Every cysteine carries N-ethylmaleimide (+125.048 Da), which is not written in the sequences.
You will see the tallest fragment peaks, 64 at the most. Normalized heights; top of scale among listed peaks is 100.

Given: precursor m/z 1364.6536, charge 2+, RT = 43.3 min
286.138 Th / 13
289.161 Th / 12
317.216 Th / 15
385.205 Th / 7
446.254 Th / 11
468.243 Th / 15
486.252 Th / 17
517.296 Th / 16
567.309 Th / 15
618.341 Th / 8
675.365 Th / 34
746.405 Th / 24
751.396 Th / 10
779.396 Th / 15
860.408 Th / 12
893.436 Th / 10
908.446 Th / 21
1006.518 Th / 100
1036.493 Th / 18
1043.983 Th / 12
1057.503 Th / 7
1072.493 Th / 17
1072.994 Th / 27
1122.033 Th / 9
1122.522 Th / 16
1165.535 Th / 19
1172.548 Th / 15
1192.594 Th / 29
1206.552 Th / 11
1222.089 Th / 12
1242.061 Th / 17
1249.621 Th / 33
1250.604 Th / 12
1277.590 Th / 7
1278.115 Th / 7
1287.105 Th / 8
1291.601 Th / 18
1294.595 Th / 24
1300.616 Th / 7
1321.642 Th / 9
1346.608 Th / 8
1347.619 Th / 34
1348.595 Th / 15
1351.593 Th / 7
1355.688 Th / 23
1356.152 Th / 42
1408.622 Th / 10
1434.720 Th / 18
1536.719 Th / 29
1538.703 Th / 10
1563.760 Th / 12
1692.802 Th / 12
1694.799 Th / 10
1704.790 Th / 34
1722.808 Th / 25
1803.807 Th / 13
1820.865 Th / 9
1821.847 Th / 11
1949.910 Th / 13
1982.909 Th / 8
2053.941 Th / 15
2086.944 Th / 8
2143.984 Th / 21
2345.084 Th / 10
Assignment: GVEVTVGHEQEEGGKWPYAGTAEAVK
Certainty: 0.90
PTMs: none; Monoisotopic mass: 2727.3140 Da; Precursor mass error: -7.8 ppm; Cleavages seen: 22 of 25; Residues whose order the peaks leave open: G1-E3, P17-Y18
Annotation:
y3 317.216
y4 446.254
y5 517.296
y6 618.341
y7 675.365
y8 746.405
y10 1006.518
y11 1192.594
y14 1434.720
y15 1563.760
y16 1692.802
y17 1820.865
y18 1949.910
y19 2086.944
y19 2+ 1043.983
y20 2143.984
y20 2+ 1072.493
y21 2+ 1122.033
y22 2+ 1172.548
y23 2+ 1222.089
b3 286.138
b4 385.205
b5 486.252
b8 779.396
b9 908.446
b10 1036.493
b11 1165.535
b12 1294.595
b13 1351.593
b14 1408.622
b15 1536.719
b16 1722.808
b18 1982.909
b19 2053.941
b23 2+ 1206.552
b24 2+ 1242.061
b25 2+ 1291.601
y17-NH3 1803.807
y24-H2O 2+ 1277.590
y24-NH3 2+ 1278.115
b5-H2O 468.243
b6-H2O 567.309
b16-H2O 1704.790
a16 1694.799
precursor-NH3 2+ 1356.152
y20 2+ iso1 1072.994

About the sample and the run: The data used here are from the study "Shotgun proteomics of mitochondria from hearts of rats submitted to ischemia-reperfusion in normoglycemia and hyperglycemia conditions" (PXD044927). The sample was taken from Rattus norvegicus. Sample conditions: material: cardiac mitochondria; treatment: ex vivo ischemia-reperfusion; medium: hyperglycemic Krebs-Henseleit buffer. Digestion enzyme: trypsin. Which instrument? Q Exactive HF.